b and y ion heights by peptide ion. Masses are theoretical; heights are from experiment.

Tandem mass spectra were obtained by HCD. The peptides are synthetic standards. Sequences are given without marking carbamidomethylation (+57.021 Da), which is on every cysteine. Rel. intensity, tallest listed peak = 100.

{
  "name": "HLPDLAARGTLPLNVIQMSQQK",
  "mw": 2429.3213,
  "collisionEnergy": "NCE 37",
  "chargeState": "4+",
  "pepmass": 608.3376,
  "ions": [[251.15, 100, "b2"], [573.32, 50, "b11++"], [735.41, 23, "b14++"], [749.36, 22, "y6"], [621.30, 19, "y5"], [490.26, 18, "y4"], [862.45, 16, "y7"], [678.39, 16, "b13++"], [147.11, 12, "y1"], [275.17, 9, "y2"], [516.78, 7, "b10++"], [1145.64, 6, "b11"], [403.23, 4, "y3"], [311.18, 4, "b9+++"], [1075.56, 3, "y9"], [784.95, 3, "b15++"], [719.39, 3, "b20+++"], [621.85, 3, "b12++"], [463.23, 3, "b4"], [576.31, 2, "b5"], [647.35, 2, "b6"], [961.51, 2, "y8"], [523.64, 2, "b15+++"], [1032.56, 2, "b10"]]
}

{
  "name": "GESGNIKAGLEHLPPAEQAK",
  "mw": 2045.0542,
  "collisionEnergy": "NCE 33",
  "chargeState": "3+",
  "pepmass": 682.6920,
  "ions": [[740.39, 100, "y7"], [597.30, 31, "b12++"], [370.70, 21, "y7++"], [1056.53, 20, "b11"], [643.34, 19, "y6"], [187.07, 7, "b2"], [853.48, 7, "y8"], [653.84, 7, "b13++"], [1306.68, 5, "b13"], [1193.59, 4, "b12"], [546.29, 4, "y5"], [558.25, 3, "b6"], [744.91, 3, "y14++"], [147.11, 3, "y1"], [218.15, 3, "y2"], [346.21, 3, "y3"], [930.50, 3, "y18++"], [927.49, 3, "b10"], [322.17, 3, "y6++"], [757.38, 2, "b8"], [475.25, 2, "y4"], [645.35, 2, "y12++"], [274.10, 2, "b3"], [990.54, 2, "y9"], [850.93, 2, "b17++"], [680.86, 2, "y13++"], [814.41, 2, "b9"], [445.17, 2, "b5"], [886.99, 1, "y17++"], [495.77, 1, "y9++"], [801.45, 1, "y15++"], [1289.68, 1, "y12"], [686.35, 1, "b7"], [560.29, 1, "y10++"]]
}

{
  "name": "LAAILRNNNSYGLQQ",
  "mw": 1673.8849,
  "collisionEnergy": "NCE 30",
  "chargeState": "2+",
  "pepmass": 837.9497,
  "ions": [[275.14, 100, "y2"], [256.17, 82, "b3"], [1400.76, 82, "b13"], [147.08, 78, "y1"], [1230.66, 65, "b11"], [185.13, 52, "b2"], [1287.68, 50, "b12"], [1067.60, 45, "b10"], [980.56, 38, "b9"], [638.43, 37, "b6"], [369.25, 35, "b4"], [1193.57, 25, "y10"], [866.52, 25, "b8"], [1306.65, 24, "y11"], [644.34, 21, "b12++"], [1528.82, 20, "b14"], [445.24, 19, "y4"], [752.48, 16, "b7"], [608.30, 15, "y5"], [534.30, 13, "b10++"], [388.22, 12, "y3"], [695.34, 9, "y6"], [700.89, 7, "b13++"], [764.92, 6, "b14++"], [490.79, 6, "b9++"], [1490.77, 5, "y13"], [1419.73, 5, "y12"], [615.83, 4, "b11++"], [482.33, 4, "b5"]]
}

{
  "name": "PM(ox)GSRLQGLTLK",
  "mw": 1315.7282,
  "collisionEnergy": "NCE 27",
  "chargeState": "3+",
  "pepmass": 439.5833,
  "ions": [[536.83, 100, "y10++"], [610.34, 84, "y11++"], [529.28, 57, "b10++"], [147.11, 47, "y1"], [478.75, 25, "b9++"], [245.10, 16, "b2"], [422.21, 13, "b8++"], [260.20, 12, "y2"], [1057.55, 10, "b10"], [585.82, 7, "b11++"], [393.70, 7, "b7++"], [531.35, 7, "y5"], [361.24, 6, "y3"], [956.50, 6, "b9"], [843.41, 3, "b8"], [508.32, 3, "y9++"], [273.13, 2, "b5++"], [786.39, 2, "b7"], [659.41, 2, "y6"], [772.49, 1, "y7"]]
}

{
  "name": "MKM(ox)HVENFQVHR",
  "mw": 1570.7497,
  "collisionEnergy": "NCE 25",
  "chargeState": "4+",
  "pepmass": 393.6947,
  "ions": [[411.25, 100, "y3"], [312.18, 77, "y2"], [443.70, 47, "b7++"], [480.91, 42, "y11+++"], [517.23, 37, "b8++"], [175.12, 36, "y1"], [539.30, 31, "y4"], [438.21, 25, "y10+++"], [544.24, 21, "b4"], [465.23, 20, "y7++"], [514.77, 15, "y8++"], [400.71, 14, "y6++"], [583.30, 13, "y9++"], [581.26, 12, "b9++"], [206.13, 12, "y3++"], [343.69, 11, "y5++"], [156.59, 10, "y2++"], [272.62, 7, "b4++"], [686.37, 7, "y5"], [800.42, 6, "y6"], [322.16, 6, "b5++"], [386.68, 5, "b6++"], [343.51, 4, "y8+++"], [886.39, 4, "b7"], [656.81, 3, "y10++"], [929.46, 3, "y7"], [643.31, 3, "b5"], [260.14, 3, "b2"], [270.16, 2, "y4++"], [345.16, 2, "b8+++"], [407.18, 2, "b3"], [1033.46, 2, "b8"], [772.35, 2, "b6"], [466.55, 1, "b11+++"], [630.80, 1, "b10++"]]
}

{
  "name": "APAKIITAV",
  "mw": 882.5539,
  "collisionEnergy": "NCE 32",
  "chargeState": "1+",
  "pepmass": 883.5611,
  "ions": [[481.31, 100, "b5"], [594.40, 65, "b6"], [368.23, 57, "b4"], [766.48, 35, "b8"], [695.45, 28, "b7"], [240.13, 18, "b3"], [169.10, 17, "b2"], [644.43, 8, "y6"], [290.17, 3, "y3"], [812.52, 2, "y8"], [403.26, 2, "y4"]]
}

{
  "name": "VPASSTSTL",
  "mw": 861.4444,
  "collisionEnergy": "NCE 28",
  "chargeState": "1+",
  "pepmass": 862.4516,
  "ions": [[763.38, 100, "y8"], [355.20, 48, "b4"], [630.31, 36, "b7"], [543.28, 34, "b6"], [442.23, 33, "b5"], [731.36, 31, "b8"], [197.13, 26, "b2"], [268.17, 19, "b3"], [595.29, 14, "y6"], [666.33, 8, "y7"], [508.26, 7, "y5"], [233.15, 7, "y2"], [320.18, 6, "y3"], [421.23, 5, "y4"]]
}

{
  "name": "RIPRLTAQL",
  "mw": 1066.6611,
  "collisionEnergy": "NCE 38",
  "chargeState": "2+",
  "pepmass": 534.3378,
  "ions": [[798.48, 100, "y7"], [911.57, 35, "y8"], [262.18, 27, "b4++"], [468.79, 26, "b8++"], [270.19, 24, "b2"], [132.10, 23, "y1"], [404.76, 20, "b7++"], [260.16, 11, "y2"], [369.24, 8, "b6++"], [808.52, 6, "b7"], [456.29, 5, "y8++"]]
}

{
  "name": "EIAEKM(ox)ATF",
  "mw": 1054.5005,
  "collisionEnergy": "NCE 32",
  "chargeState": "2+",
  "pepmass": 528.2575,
  "ions": [[166.09, 100, "y1"], [813.38, 64, "y7"], [613.30, 40, "y5"], [267.13, 32, "y2"], [243.13, 32, "b2"], [742.34, 18, "y6"]]
}

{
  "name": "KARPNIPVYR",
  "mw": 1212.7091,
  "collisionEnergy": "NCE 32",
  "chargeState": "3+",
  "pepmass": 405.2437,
  "ions": [[534.30, 100, "y4"], [175.12, 85, "y1"], [543.31, 58, "y9++"], [567.34, 28, "b5"], [437.25, 22, "y3"], [338.18, 16, "y2"], [267.66, 15, "y4++"], [858.48, 10, "y7"], [284.17, 6, "b5++"], [507.80, 5, "y8++"], [680.42, 4, "b6"], [647.39, 2, "y5"], [429.75, 2, "y7++"], [761.43, 2, "y6"], [356.24, 1, "b3"]]
}

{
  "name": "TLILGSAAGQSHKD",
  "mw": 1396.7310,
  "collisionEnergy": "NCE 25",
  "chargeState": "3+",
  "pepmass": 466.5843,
  "ions": [[592.31, 100, "y12++"], [535.76, 90, "y11++"], [479.22, 67, "y10++"], [215.14, 63, "b2"], [957.44, 36, "y10"], [671.31, 19, "y6"], [742.35, 18, "y7"], [328.22, 15, "b3"], [450.71, 11, "y9++"], [813.38, 9, "y8"], [407.20, 7, "y8++"], [262.14, 7, "y2"], [486.23, 6, "y4"], [648.85, 5, "y13++"], [900.42, 5, "y9"], [1070.52, 4, "y11"], [399.20, 4, "y3"], [371.68, 4, "y7++"], [614.29, 2, "y5"], [441.31, 1, "b4"], [336.16, 1, "y6++"], [498.33, 1, "b5"], [656.40, 1, "b7"]]
}

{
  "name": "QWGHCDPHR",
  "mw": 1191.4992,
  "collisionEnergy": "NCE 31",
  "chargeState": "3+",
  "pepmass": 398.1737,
  "ions": [[205.12, 100, "y3++"], [409.23, 93, "y3"], [312.18, 54, "y2"], [175.12, 34, "y1"], [684.29, 21, "y5"], [439.69, 15, "y7++"], [411.18, 10, "y6++"], [524.26, 6, "y4"], [156.59, 5, "y2++"], [342.65, 4, "y5++"], [532.73, 3, "y8++"], [509.23, 2, "b4"], [878.37, 2, "y7"], [669.26, 1, "b5"]]
}

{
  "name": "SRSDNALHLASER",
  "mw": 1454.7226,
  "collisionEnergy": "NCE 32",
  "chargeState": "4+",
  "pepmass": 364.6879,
  "ions": [[575.31, 100, "y5"], [462.23, 75, "y4"], [446.20, 61, "b4"], [356.69, 61, "y6++"], [391.19, 42, "y3"], [175.12, 42, "y1"], [560.24, 26, "b5"], [244.14, 23, "b2"], [712.37, 22, "y6"], [304.16, 19, "y2"], [331.17, 12, "b3"], [413.23, 12, "y7++"], [448.75, 5, "y8++"], [332.17, 4, "b9+++"], [744.36, 3, "b7"], [497.76, 2, "b9++"], [223.60, 2, "b4++"], [825.46, 2, "y7"], [441.21, 2, "b8++"], [196.10, 2, "y3++"], [166.09, 1, "b3++"], [641.31, 1, "b12++"], [505.77, 1, "y9++"], [631.28, 1, "b6"], [316.14, 1, "b6++"], [122.57, 1, "b2++"]]
}

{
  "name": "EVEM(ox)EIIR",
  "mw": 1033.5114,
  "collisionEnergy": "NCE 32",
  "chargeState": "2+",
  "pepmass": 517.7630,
  "ions": [[288.20, 100, "y2"], [530.33, 89, "y4"], [175.12, 88, "y1"], [806.41, 69, "y6"], [401.29, 54, "y3"], [677.37, 46, "y5"], [229.12, 43, "b2"], [339.19, 15, "y5++"], [358.16, 14, "b3"], [403.71, 9, "y6++"], [453.24, 5, "y7++"], [905.48, 3, "y7"], [634.24, 1, "b5"], [505.20, 1, "b4"], [747.32, 1, "b6"]]
}